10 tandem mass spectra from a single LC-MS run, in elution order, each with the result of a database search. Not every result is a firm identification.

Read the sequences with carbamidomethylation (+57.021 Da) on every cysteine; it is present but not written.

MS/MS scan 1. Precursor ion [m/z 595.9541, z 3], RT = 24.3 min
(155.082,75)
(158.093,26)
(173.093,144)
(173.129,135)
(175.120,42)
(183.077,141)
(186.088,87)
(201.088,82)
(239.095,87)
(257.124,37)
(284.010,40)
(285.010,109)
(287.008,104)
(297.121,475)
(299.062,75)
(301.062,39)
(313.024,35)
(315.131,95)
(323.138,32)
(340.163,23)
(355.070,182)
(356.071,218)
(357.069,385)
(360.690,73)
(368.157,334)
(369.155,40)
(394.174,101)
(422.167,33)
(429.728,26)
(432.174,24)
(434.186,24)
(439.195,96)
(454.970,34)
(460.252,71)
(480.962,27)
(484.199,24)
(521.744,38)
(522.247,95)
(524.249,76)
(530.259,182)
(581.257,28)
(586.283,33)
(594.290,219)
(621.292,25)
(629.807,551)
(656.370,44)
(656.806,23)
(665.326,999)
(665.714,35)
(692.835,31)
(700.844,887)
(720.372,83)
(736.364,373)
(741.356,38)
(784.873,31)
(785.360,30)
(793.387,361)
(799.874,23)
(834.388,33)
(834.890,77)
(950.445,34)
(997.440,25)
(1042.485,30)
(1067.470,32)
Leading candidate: EANAAAAQWRQ(deam)QLEAQ [0.40] or EANAAAAQWRQQ(deam)LEAQ [0.35] or EANAAAAQWRQQLEAQ(deam) [0.10]
Organism: Homo sapiens
Fragment assignments for the first candidate:
(155.082,75) n/a
(158.093,26) internal AN-CO
(173.093,144) a2
(173.129,135) n/a
(175.120,42) n/a
(183.077,141) b2-H2O
(186.088,87) internal AN
(201.088,82) b2
(239.095,87) n/a
(257.124,37) internal ANA
(284.010,40) n/a
(285.010,109) n/a
(287.008,104) n/a
(297.121,475) b3-H2O
(299.062,75) n/a
(301.062,39) n/a
(313.024,35) n/a
(315.131,95) b3
(323.138,32) n/a
(340.163,23) n/a
(355.070,182) n/a
(356.071,218) n/a
(357.069,385) n/a
(360.690,73) n/a
(368.157,334) b4-H2O
(369.155,40) n/a
(394.174,101) n/a
(422.167,33) n/a
(429.728,26) n/a
(432.174,24) n/a
(434.186,24) n/a
(439.195,96) b5-H2O
(454.970,34) n/a
(460.252,71) n/a
(480.962,27) n/a
(484.199,24) n/a
(521.744,38) y8-NH3^2
(522.247,95) n/a
(524.249,76) n/a
(530.259,182) y8^2
(581.257,28) b7-H2O
(586.283,33) n/a
(594.290,219) y9^2
(621.292,25) y10-NH3^2
(629.807,551) y10^2
(656.370,44) n/a
(656.806,23) y11-NH3^2
(665.326,999) y11^2
(665.714,35) n/a
(692.835,31) n/a
(700.844,887) y12^2
(720.372,83) n/a
(736.364,373) y13^2
(741.356,38) n/a
(784.873,31) b14^2
(785.360,30) n/a
(793.387,361) y14^2
(799.874,23) n/a
(834.388,33) n/a
(834.890,77) n/a
(950.445,34) n/a
(997.440,25) n/a
(1042.485,30) y8-NH3
(1067.470,32) n/a

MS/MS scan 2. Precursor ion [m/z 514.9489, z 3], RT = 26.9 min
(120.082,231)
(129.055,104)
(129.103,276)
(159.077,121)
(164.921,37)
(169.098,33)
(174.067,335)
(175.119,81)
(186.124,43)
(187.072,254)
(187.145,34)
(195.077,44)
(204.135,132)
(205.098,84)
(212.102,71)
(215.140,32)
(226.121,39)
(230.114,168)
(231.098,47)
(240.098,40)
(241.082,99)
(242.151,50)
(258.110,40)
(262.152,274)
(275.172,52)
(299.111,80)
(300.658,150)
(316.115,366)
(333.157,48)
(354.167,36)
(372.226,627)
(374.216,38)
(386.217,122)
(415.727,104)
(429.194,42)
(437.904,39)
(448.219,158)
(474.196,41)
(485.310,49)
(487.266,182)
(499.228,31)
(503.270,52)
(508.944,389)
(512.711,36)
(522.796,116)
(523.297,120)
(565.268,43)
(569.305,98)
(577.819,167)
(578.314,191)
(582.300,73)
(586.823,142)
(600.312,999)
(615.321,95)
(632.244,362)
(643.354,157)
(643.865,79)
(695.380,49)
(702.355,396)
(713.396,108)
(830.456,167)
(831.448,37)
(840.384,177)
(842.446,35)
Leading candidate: QEIQTLKSQTGGPR [0.99]
Precursor error: +5.6 ppm
Organism: Homo sapiens
Fragment assignments:
(120.082,231) n/a
(129.055,104) n/a
(129.103,276) n/a
(159.077,121) n/a
(164.921,37) n/a
(169.098,33) n/a
(174.067,335) n/a
(175.119,81) y1
(186.124,43) n/a
(187.072,254) n/a
(187.145,34) n/a
(195.077,44) n/a
(204.135,132) n/a
(205.098,84) n/a
(212.102,71) internal GGP
(215.140,32) n/a
(226.121,39) n/a
(230.114,168) a2
(231.098,47) n/a
(240.098,40) b2-H2O
(241.082,99) b2-NH3
(242.151,50) n/a
(258.110,40) b2
(262.152,274) n/a
(275.172,52) n/a
(299.111,80) n/a
(300.658,150) n/a
(316.115,366) n/a
(333.157,48) n/a
(354.167,36) b3-NH3
(372.226,627) n/a
(374.216,38) n/a
(386.217,122) y4
(415.727,104) y8^2
(429.194,42) n/a
(437.904,39) n/a
(448.219,158) n/a
(474.196,41) n/a
(485.310,49) n/a
(487.266,182) y5
(499.228,31) n/a
(503.270,52) n/a
(508.944,389) prec-H2O^3
(512.711,36) n/a
(522.796,116) y10^2
(523.297,120) y10^2 iso1
(565.268,43) n/a
(569.305,98) n/a
(577.819,167) y11-H2O^2
(578.314,191) y11-NH3^2
(582.300,73) n/a
(586.823,142) y11^2
(600.312,999) n/a
(615.321,95) y6
(632.244,362) n/a
(643.354,157) y12^2
(643.865,79) n/a
(695.380,49) b6-H2O
(702.355,396) y7
(713.396,108) b6
(830.456,167) y8
(831.448,37) n/a
(840.384,177) n/a
(842.446,35) n/a

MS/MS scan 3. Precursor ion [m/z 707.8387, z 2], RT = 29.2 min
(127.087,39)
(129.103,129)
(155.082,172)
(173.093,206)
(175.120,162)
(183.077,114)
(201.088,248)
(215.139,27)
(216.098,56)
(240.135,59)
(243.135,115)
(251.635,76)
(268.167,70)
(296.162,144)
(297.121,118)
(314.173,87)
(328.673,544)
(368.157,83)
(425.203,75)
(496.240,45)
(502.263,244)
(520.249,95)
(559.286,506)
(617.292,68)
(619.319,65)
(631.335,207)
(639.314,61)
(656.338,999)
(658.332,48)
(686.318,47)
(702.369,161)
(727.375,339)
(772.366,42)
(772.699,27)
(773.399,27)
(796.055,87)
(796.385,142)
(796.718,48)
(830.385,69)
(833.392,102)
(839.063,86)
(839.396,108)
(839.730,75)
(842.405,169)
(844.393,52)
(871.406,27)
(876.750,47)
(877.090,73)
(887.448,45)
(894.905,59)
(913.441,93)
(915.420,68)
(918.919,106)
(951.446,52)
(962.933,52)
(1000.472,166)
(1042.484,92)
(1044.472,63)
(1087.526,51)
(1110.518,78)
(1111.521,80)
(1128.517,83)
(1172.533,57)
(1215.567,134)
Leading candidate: (carb)-RSQSADAPGPTER [0.99]
Precursor error: +2.2 ppm
Organism: Homo sapiens
Fragment assignments:
(127.087,39) internal PG-CO
(129.103,129) n/a
(155.082,172) internal PG
(173.093,206) n/a
(175.120,162) y1
(183.077,114) n/a
(201.088,248) n/a
(215.139,27) n/a
(216.098,56) internal SQ
(240.135,59) n/a
(243.135,115) n/a
(251.635,76) n/a
(268.167,70) n/a
(296.162,144) n/a
(297.121,118) n/a
(314.173,87) n/a
(328.673,544) y6^2
(368.157,83) n/a
(425.203,75) n/a
(496.240,45) n/a
(502.263,244) y4
(520.249,95) n/a
(559.286,506) y5
(617.292,68) n/a
(619.319,65) n/a
(631.335,207) n/a
(639.314,61) y6-NH3
(656.338,999) y6
(658.332,48) n/a
(686.318,47) n/a
(702.369,161) n/a
(727.375,339) y7
(772.366,42) n/a
(772.699,27) n/a
(773.399,27) n/a
(796.055,87) n/a
(796.385,142) n/a
(796.718,48) n/a
(830.385,69) n/a
(833.392,102) n/a
(839.063,86) n/a
(839.396,108) n/a
(839.730,75) n/a
(842.405,169) y8
(844.393,52) n/a
(871.406,27) n/a
(876.750,47) n/a
(877.090,73) n/a
(887.448,45) n/a
(894.905,59) n/a
(913.441,93) y9
(915.420,68) n/a
(918.919,106) n/a
(951.446,52) n/a
(962.933,52) n/a
(1000.472,166) y10
(1042.484,92) n/a
(1044.472,63) n/a
(1087.526,51) n/a
(1110.518,78) y11-H2O
(1111.521,80) b11
(1128.517,83) n/a
(1172.533,57) n/a
(1215.567,134) y12

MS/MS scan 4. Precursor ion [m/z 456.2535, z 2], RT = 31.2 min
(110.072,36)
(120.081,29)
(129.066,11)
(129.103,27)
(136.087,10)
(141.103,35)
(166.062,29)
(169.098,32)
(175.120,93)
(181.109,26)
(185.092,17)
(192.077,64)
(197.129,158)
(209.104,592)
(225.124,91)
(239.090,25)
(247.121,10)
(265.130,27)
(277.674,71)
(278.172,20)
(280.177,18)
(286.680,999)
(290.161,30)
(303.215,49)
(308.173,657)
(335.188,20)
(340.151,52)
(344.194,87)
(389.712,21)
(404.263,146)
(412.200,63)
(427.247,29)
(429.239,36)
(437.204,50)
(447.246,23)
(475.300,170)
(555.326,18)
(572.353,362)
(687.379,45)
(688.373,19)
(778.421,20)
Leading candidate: (pyro)-QIDPATKR [0.99]
Precursor error: +5.7 ppm
Organism: Homo sapiens
Fragment assignments:
(110.072,36) n/a
(120.081,29) n/a
(129.066,11) n/a
(129.103,27) n/a
(136.087,10) n/a
(141.103,35) internal PA-CO
(166.062,29) n/a
(169.098,32) internal PA
(175.120,93) y1
(181.109,26) n/a
(185.092,17) n/a
(192.077,64) n/a
(197.129,158) a2
(209.104,592) n/a
(225.124,91) b2
(239.090,25) n/a
(247.121,10) n/a
(265.130,27) n/a
(277.674,71) y5-H2O^2
(278.172,20) n/a
(280.177,18) n/a
(286.680,999) y5^2
(290.161,30) n/a
(303.215,49) y2
(308.173,657) n/a
(335.188,20) y6-H2O^2
(340.151,52) b3
(344.194,87) y6^2
(389.712,21) n/a
(404.263,146) y3
(412.200,63) n/a
(427.247,29) n/a
(429.239,36) n/a
(437.204,50) b4
(447.246,23) prec-H2O^2
(475.300,170) y4
(555.326,18) y5-NH3
(572.353,362) y5
(687.379,45) y6
(688.373,19) n/a
(778.421,20) n/a

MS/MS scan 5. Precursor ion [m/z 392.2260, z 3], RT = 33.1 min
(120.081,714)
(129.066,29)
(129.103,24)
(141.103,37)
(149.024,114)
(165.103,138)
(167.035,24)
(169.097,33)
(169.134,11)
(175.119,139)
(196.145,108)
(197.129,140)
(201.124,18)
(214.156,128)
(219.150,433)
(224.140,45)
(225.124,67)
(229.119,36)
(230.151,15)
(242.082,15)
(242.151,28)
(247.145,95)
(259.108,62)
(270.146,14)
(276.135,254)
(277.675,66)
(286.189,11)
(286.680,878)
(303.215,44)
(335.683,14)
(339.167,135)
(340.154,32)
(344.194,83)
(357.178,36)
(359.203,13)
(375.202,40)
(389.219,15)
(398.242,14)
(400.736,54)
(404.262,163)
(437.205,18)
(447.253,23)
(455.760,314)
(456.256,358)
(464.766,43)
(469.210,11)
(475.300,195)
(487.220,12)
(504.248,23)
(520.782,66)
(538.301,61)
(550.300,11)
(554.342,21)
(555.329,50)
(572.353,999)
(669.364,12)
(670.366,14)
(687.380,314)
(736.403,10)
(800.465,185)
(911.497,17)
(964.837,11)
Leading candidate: VFQIDPATKR [0.99]
Precursor error: +4.7 ppm
Organism: Homo sapiens
Fragment assignments:
(120.081,714) Imm-F
(129.066,29) n/a
(129.103,24) n/a
(141.103,37) internal PA-CO
(149.024,114) n/a
(165.103,138) n/a
(167.035,24) n/a
(169.097,33) internal PA
(169.134,11) n/a
(175.119,139) y1
(196.145,108) n/a
(197.129,140) n/a
(201.124,18) internal ID-CO
(214.156,128) internal QI-CO
(219.150,433) a2
(224.140,45) n/a
(225.124,67) n/a
(229.119,36) internal ID
(230.151,15) internal TK
(242.082,15) n/a
(242.151,28) internal QI
(247.145,95) b2
(259.108,62) n/a
(270.146,14) internal PAT
(276.135,254) internal FQ
(277.675,66) y5-H2O^2
(286.189,11) y2-NH3
(286.680,878) y5^2
(303.215,44) y2
(335.683,14) y6-NH3^2
(339.167,135) n/a
(340.154,32) n/a
(344.194,83) y6^2
(357.178,36) internal QID
(359.203,13) y9^3
(375.202,40) b3
(389.219,15) internal FQI
(398.242,14) internal PATK
(400.736,54) y7^2
(404.262,163) y3
(437.205,18) n/a
(447.253,23) n/a
(455.760,314) y8-H2O^2
(456.256,358) y8-NH3^2
(464.766,43) y8^2
(469.210,11) n/a
(475.300,195) y4
(487.220,12) n/a
(504.248,23) internal FQID
(520.782,66) n/a
(538.301,61) y9^2
(550.300,11) n/a
(554.342,21) y5-H2O
(555.329,50) y5-NH3
(572.353,999) y5
(669.364,12) y6-H2O
(670.366,14) n/a
(687.380,314) y6
(736.403,10) n/a
(800.465,185) y7
(911.497,17) y8-NH3
(964.837,11) n/a

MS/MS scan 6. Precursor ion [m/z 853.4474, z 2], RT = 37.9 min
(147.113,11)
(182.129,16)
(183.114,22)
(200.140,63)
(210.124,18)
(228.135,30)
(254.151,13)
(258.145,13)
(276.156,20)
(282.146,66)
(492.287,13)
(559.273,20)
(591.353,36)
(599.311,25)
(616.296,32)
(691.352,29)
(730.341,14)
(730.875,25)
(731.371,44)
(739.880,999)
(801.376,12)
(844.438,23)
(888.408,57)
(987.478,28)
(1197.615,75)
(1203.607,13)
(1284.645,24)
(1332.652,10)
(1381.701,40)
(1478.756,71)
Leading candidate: QVPPSPLVSANGPGEEK [0.99]
Precursor error: +7.0 ppm
Organism: Homo sapiens
Fragment assignments:
(147.113,11) y1
(182.129,16) n/a
(183.114,22) n/a
(200.140,63) a2
(210.124,18) b2-H2O
(228.135,30) b2
(254.151,13) n/a
(258.145,13) y2-H2O
(276.156,20) y2
(282.146,66) internal PPS
(492.287,13) internal PPSPL
(559.273,20) y5
(591.353,36) internal PPSPLV
(599.311,25) y12^2
(616.296,32) y6
(691.352,29) y14^2
(730.341,14) y7
(730.875,25) y15-H2O^2
(731.371,44) y15-NH3^2
(739.880,999) y15^2
(801.376,12) y8
(844.438,23) prec-H2O^2
(888.408,57) y9
(987.478,28) y10
(1197.615,75) y12
(1203.607,13) n/a
(1284.645,24) y13
(1332.652,10) n/a
(1381.701,40) y14
(1478.756,71) y15

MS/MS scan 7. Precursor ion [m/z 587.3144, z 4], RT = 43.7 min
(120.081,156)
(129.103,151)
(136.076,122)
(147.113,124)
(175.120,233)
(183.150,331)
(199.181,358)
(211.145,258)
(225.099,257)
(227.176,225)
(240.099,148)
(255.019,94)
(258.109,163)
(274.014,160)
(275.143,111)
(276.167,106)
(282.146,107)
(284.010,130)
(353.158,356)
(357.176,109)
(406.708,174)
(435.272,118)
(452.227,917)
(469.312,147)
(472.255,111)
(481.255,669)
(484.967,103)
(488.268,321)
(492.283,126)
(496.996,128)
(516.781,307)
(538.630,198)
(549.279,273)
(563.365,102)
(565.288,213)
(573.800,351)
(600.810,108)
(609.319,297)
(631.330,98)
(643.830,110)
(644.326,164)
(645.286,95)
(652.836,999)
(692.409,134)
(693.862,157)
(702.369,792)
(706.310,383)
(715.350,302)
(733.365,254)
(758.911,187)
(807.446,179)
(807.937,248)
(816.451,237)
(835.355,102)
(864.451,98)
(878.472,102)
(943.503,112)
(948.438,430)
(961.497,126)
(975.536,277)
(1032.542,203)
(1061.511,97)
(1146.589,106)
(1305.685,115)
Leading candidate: SHQVPPSPLVSANGPGEEKLFR [0.99]
Precursor error: +6.7 ppm
Organism: Homo sapiens
Fragment assignments:
(120.081,156) Imm-F
(129.103,151) n/a
(136.076,122) n/a
(147.113,124) n/a
(175.120,233) y1
(183.150,331) internal PL-CO
(199.181,358) n/a
(211.145,258) internal PL
(225.099,257) b2
(227.176,225) n/a
(240.099,148) n/a
(255.019,94) n/a
(258.109,163) n/a
(274.014,160) n/a
(275.143,111) b5^2
(276.167,106) n/a
(282.146,107) internal PPS
(284.010,130) n/a
(353.158,356) b3
(357.176,109) n/a
(406.708,174) b8-H2O^2
(435.272,118) y3
(452.227,917) b4
(469.312,147) n/a
(472.255,111) b9^2
(481.255,669) n/a
(484.967,103) n/a
(488.268,321) y8^2
(492.283,126) internal PPSPL
(496.996,128) n/a
(516.781,307) y9^2
(538.630,198) y15^3
(549.279,273) b5
(563.365,102) y4
(565.288,213) y10-NH3^2
(573.800,351) y10^2
(600.810,108) n/a
(609.319,297) y11^2
(631.330,98) n/a
(643.830,110) y12-H2O^2
(644.326,164) y12-NH3^2
(645.286,95) n/a
(652.836,999) y12^2
(692.409,134) y5
(693.862,157) y13-NH3^2
(702.369,792) y13^2
(706.310,383) n/a
(715.350,302) b7-H2O
(733.365,254) b7
(758.911,187) y14^2
(807.446,179) n/a
(807.937,248) n/a
(816.451,237) n/a
(835.355,102) n/a
(864.451,98) n/a
(878.472,102) y7
(943.503,112) b9
(948.438,430) n/a
(961.497,126) n/a
(975.536,277) y8
(1032.542,203) y9
(1061.511,97) n/a
(1146.589,106) y10
(1305.685,115) n/a

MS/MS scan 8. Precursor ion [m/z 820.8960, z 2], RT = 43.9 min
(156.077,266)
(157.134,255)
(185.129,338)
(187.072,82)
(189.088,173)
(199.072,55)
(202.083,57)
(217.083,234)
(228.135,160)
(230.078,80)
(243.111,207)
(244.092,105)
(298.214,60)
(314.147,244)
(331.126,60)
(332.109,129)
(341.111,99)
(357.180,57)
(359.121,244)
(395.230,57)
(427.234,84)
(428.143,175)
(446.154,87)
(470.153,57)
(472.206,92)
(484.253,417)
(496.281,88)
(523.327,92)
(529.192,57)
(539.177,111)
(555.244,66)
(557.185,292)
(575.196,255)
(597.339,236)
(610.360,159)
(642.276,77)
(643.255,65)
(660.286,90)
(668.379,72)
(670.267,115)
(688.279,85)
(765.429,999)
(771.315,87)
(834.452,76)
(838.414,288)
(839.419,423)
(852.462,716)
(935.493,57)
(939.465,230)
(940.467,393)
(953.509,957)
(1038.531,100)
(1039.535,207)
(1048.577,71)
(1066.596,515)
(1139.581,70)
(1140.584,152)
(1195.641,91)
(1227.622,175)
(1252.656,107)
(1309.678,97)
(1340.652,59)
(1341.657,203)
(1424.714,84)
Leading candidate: SQ(deam)DGGELTSPALGLASH [0.99]
Precursor error: +5.2 ppm
Organism: Homo sapiens
Fragment assignments:
(156.077,266) y1
(157.134,255) n/a
(185.129,338) n/a
(187.072,82) internal GE
(189.088,173) a2
(199.072,55) b2-H2O
(202.083,57) n/a
(217.083,234) b2
(228.135,160) n/a
(230.078,80) internal DGG
(243.111,207) y2
(244.092,105) internal GGE
(298.214,60) n/a
(314.147,244) y3
(331.126,60) n/a
(332.109,129) b3
(341.111,99) n/a
(357.180,57) internal GGEL
(359.121,244) internal Q(deam)DGG
(395.230,57) n/a
(427.234,84) y4
(428.143,175) b5-H2O
(446.154,87) b5
(470.153,57) n/a
(472.206,92) n/a
(484.253,417) y5
(496.281,88) n/a
(523.327,92) internal PALGLA
(529.192,57) n/a
(539.177,111) n/a
(555.244,66) n/a
(557.185,292) b6-H2O
(575.196,255) b6
(597.339,236) y6
(610.360,159) n/a
(642.276,77) n/a
(643.255,65) n/a
(660.286,90) a7
(668.379,72) y7
(670.267,115) b7-H2O
(688.279,85) b7
(765.429,999) y8
(771.315,87) b8-H2O
(834.452,76) y9-H2O
(838.414,288) n/a
(839.419,423) n/a
(852.462,716) y9
(935.493,57) y10-H2O
(939.465,230) n/a
(940.467,393) n/a
(953.509,957) y10
(1038.531,100) n/a
(1039.535,207) n/a
(1048.577,71) y11-H2O
(1066.596,515) y11
(1139.581,70) n/a
(1140.584,152) n/a
(1195.641,91) y12
(1227.622,175) n/a
(1252.656,107) y13
(1309.678,97) y14
(1340.652,59) n/a
(1341.657,203) n/a
(1424.714,84) y15
Likely interfering peptide: AIINSTVTPNMTFTK, charge 2, m/z 819.44; its peaks: b2 185.129, b3 298.214, y3 395.230, y4 496.281, y7 838.414, y8 939.465, y9 1038.531, y10 1139.581, y12 1340.652

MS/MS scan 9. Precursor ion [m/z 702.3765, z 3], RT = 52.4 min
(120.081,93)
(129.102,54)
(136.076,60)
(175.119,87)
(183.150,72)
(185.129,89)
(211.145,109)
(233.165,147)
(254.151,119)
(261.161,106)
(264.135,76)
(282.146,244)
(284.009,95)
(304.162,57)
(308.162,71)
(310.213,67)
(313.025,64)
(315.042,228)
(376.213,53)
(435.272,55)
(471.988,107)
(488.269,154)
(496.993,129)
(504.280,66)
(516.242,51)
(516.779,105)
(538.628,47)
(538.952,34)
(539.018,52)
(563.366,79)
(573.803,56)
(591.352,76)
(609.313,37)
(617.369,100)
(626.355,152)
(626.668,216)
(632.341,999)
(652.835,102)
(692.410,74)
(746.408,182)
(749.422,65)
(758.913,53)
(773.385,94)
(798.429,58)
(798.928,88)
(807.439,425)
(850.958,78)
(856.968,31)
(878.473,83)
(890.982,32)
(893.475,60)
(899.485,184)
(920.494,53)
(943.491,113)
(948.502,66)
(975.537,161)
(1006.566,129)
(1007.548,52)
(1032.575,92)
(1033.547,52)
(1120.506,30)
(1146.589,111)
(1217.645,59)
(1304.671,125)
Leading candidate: (pyro)-QVPPSPLVSANGPGEEKLFR [0.99]
Precursor error: +5.9 ppm
Organism: Homo sapiens
Fragment assignments:
(120.081,93) Imm-F
(129.102,54) n/a
(136.076,60) n/a
(175.119,87) y1
(183.150,72) n/a
(185.129,89) n/a
(211.145,109) n/a
(233.165,147) n/a
(254.151,119) n/a
(261.161,106) n/a
(264.135,76) internal PPS-H2O
(282.146,244) internal PPS
(284.009,95) n/a
(304.162,57) n/a
(308.162,71) b3
(310.213,67) internal PLV
(313.025,64) n/a
(315.042,228) n/a
(376.213,53) n/a
(435.272,55) y3
(471.988,107) n/a
(488.269,154) y8^2
(496.993,129) n/a
(504.280,66) n/a
(516.242,51) n/a
(516.779,105) y9^2
(538.628,47) n/a
(538.952,34) n/a
(539.018,52) n/a
(563.366,79) y4
(573.803,56) y10^2
(591.352,76) internal PPSPLV
(609.313,37) y11^2
(617.369,100) n/a
(626.355,152) n/a
(626.668,216) n/a
(632.341,999) y18^3
(652.835,102) y12^2
(692.410,74) y5
(746.408,182) n/a
(749.422,65) n/a
(758.913,53) y14^2
(773.385,94) n/a
(798.429,58) y15-H2O^2
(798.928,88) y15-NH3^2
(807.439,425) y15^2
(850.958,78) y16^2
(856.968,31) n/a
(878.473,83) y7
(890.982,32) y17-NH3^2
(893.475,60) n/a
(899.485,184) y17^2
(920.494,53) n/a
(943.491,113) n/a
(948.502,66) n/a
(975.537,161) y8
(1006.566,129) n/a
(1007.548,52) n/a
(1032.575,92) n/a
(1033.547,52) n/a
(1120.506,30) n/a
(1146.589,111) y10
(1217.645,59) y11
(1304.671,125) y12

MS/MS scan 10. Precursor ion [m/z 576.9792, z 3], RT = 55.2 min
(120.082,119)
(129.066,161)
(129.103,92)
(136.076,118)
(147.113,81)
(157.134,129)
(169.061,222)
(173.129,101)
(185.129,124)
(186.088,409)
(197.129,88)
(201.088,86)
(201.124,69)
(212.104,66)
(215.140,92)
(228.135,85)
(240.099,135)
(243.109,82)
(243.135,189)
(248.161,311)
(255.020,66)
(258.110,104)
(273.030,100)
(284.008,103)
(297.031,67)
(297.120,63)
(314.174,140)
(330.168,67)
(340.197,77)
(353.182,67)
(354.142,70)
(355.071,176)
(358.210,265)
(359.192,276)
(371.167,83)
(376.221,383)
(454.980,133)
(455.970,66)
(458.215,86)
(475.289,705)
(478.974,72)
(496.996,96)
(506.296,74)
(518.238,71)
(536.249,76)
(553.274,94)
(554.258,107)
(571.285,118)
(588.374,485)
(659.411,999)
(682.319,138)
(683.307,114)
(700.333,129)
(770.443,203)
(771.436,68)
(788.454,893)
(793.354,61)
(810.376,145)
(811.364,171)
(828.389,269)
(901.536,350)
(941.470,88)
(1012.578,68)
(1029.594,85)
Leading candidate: GQGQSLEQLEALVQTK [0.99]
Precursor error: +6.0 ppm
Organism: Homo sapiens
Fragment assignments:
(120.082,119) n/a
(129.066,161) n/a
(129.103,92) y1-H2O
(136.076,118) n/a
(147.113,81) y1
(157.134,129) internal AL-CO
(169.061,222) b2-NH3
(173.129,101) internal SL-CO
(185.129,124) internal AL
(186.088,409) b2
(197.129,88) n/a
(201.088,86) internal EA
(201.124,69) internal SL
(212.104,66) n/a
(215.140,92) internal LE-CO
(228.135,85) internal VQ
(240.099,135) internal EQ-H2O
(243.109,82) b3
(243.135,189) internal LE
(248.161,311) y2
(255.020,66) n/a
(258.110,104) internal EQ
(273.030,100) n/a
(284.008,103) n/a
(297.031,67) n/a
(297.120,63) n/a
(314.174,140) internal LEA
(330.168,67) internal SLE
(340.197,77) n/a
(353.182,67) n/a
(354.142,70) b4-NH3
(355.071,176) n/a
(358.210,265) y3-H2O
(359.192,276) y3-NH3
(371.167,83) b4
(376.221,383) y3
(454.980,133) n/a
(455.970,66) n/a
(458.215,86) n/a
(475.289,705) y4
(478.974,72) n/a
(496.996,96) n/a
(506.296,74) y9-H2O^2
(518.238,71) n/a
(536.249,76) n/a
(553.274,94) b6-H2O
(554.258,107) b6-NH3
(571.285,118) b6
(588.374,485) y5
(659.411,999) y6
(682.319,138) b7-H2O
(683.307,114) b7-NH3
(700.333,129) b7
(770.443,203) y7-H2O
(771.436,68) n/a
(788.454,893) y7
(793.354,61) n/a
(810.376,145) b8-H2O
(811.364,171) b8-NH3
(828.389,269) b8
(901.536,350) y8
(941.470,88) b9
(1012.578,68) y9-NH3
(1029.594,85) y9

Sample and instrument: Species: Homo sapiens. Fragmentation used: HCD.